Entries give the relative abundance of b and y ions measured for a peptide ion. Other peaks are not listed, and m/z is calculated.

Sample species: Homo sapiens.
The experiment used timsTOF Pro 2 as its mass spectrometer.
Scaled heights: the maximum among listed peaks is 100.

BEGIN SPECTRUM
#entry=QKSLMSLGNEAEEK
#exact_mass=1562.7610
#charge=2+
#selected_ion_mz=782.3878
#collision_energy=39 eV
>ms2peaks
457.277,95 (b4)
675.349,54 (b6)
889.426,63 (y8)
1107.499,100 (y10)
1220.583,37 (y11)
END SPECTRUM

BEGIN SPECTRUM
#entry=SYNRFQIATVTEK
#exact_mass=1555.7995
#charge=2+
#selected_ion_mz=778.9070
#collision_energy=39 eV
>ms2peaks
276.155,65 (y2)
377.203,47 (y3)
476.271,47 (y4)
521.247,100 (b4)
577.319,33 (y5)
648.356,36 (y6)
761.440,21 (y7)
796.374,44 (b6)
909.458,64 (b7)
980.495,71 (b8)
1036.567,53 (y9)
1081.542,47 (b9)
1180.611,34 (b10)
1281.659,58 (b11)
1410.701,74 (b12)
END SPECTRUM

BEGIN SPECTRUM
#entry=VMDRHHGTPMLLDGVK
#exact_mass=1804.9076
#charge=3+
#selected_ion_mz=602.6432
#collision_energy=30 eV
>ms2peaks
388.685,78 (b6^2+)
467.719,50 (b8^2+)
531.314,76 (y5)
581.766,88 (b10^2+)
639.303,62 (b5)
644.398,67 (y6)
730.893,89 (y13^2+)
872.491,100 (y8)
END SPECTRUM

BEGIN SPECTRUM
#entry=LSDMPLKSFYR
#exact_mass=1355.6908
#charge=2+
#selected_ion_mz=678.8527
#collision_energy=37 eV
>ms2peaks
316.150,98 (b3)
485.251,93 (y3)
572.283,100 (y4)
657.328,13 (b6)
700.378,71 (y5)
785.423,71 (b7)
813.462,81 (y6)
910.515,74 (y7)
1156.582,49 (y9)
END SPECTRUM

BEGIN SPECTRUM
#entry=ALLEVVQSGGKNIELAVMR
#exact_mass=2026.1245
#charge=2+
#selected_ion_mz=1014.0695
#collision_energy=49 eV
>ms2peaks
306.159,51 (y2)
405.228,74 (y3)
427.255,53 (b4)
526.324,41 (b5)
589.349,28 (y5)
625.392,37 (b6)
718.392,43 (y6)
840.483,71 (b8)
945.519,42 (y8)
954.525,100 (b10)
1130.635,22 (y10)
1187.656,20 (y11)
1196.663,34 (b12)
1274.688,59 (y12)
1402.747,29 (y13)
1501.816,54 (y14)
1600.884,58 (y15)
END SPECTRUM

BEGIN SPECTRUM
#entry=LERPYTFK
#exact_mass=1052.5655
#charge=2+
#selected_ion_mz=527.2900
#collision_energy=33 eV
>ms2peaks
294.181,55 (y2)
395.229,67 (y3)
399.235,48 (b3)
558.292,18 (y4)
655.345,46 (y5)
659.351,47 (b5)
760.399,100 (b6)
811.446,52 (y6)
907.467,61 (b7)
940.489,27 (y7)
END SPECTRUM